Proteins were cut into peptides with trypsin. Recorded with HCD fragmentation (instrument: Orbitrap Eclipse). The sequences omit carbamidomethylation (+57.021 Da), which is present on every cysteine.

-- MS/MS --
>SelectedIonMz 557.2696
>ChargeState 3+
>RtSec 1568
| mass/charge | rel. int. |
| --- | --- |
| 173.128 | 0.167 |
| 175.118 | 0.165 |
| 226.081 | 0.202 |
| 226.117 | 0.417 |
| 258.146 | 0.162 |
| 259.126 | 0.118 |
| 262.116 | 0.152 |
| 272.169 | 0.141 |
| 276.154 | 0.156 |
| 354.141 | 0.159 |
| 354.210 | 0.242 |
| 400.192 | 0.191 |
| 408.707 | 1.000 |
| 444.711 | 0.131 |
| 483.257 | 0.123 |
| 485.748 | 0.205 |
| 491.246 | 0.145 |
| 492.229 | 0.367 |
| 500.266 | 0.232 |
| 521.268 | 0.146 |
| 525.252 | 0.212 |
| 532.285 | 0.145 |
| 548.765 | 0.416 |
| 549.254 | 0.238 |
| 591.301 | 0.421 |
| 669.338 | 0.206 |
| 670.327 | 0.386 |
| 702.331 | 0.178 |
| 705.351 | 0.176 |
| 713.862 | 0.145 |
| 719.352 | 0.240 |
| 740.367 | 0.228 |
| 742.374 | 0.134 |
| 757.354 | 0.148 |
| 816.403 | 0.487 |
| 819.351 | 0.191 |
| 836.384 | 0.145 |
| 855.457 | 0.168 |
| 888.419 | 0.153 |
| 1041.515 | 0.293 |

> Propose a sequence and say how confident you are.
- ENQEKPGAPQVSEEK | 99%

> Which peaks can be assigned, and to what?
mz,ion
226.08,b2-H2O
226.12,internal PQ
258.15,y2-H2O
259.13,y2-NH3
276.15,y2
354.14,b3-H2O
354.21,internal KPGA
400.19,y7-NH3 2+
408.71,y7 2+
483.26,internal QEKP
492.23,y4
521.27,y10 2+
591.30,y5
702.33,y6-NH3
705.35,y13-NH3 2+
713.86,y13 2+
719.35,y6
816.40,y7
836.38,b8-H2O
1041.52,y10

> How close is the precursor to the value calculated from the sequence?
Using the theoretical m/z of 557.2724, one obtains an error of -5.1 ppm.